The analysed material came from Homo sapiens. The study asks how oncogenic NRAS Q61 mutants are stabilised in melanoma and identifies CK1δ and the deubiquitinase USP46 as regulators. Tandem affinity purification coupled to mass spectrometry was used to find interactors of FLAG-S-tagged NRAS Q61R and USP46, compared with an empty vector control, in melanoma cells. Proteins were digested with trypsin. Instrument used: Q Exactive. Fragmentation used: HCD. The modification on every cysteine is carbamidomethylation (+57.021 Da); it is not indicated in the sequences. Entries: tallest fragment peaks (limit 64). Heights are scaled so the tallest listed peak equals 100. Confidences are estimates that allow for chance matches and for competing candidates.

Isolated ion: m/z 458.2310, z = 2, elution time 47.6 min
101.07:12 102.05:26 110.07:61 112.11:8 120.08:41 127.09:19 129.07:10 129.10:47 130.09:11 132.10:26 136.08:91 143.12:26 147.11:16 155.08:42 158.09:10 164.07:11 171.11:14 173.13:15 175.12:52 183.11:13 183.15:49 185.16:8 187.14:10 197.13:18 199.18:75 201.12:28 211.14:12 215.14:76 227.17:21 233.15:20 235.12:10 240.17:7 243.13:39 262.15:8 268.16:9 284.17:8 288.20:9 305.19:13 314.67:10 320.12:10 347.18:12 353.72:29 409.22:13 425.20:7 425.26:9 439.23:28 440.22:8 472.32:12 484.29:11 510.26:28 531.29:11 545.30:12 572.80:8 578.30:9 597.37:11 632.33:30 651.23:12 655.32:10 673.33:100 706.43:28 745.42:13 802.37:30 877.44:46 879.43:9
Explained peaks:
- y1, 175.12
- y2, 262.15
- y3, 409.22
- y4, 510.26
- y5, 673.33
- y6, 802.37
- b2, 243.13
- y1-NH3, 158.09
- y5-H2O, 655.32
- a2, 215.14
- E immonium, 102.05
- F immonium, 120.08
- Y immonium, 136.08
Peptide call: LEYTFSR (secure, 99%)
Mods: none; Chemical formula: C42H62N10O13; Error: -2.5 ppm; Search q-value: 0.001; Protein match: Sodium/potassium-transporting ATPase subunit beta-3 (ATP1B3, P54709); Location: 91-97; Precursor neutral mass: 914.447 Da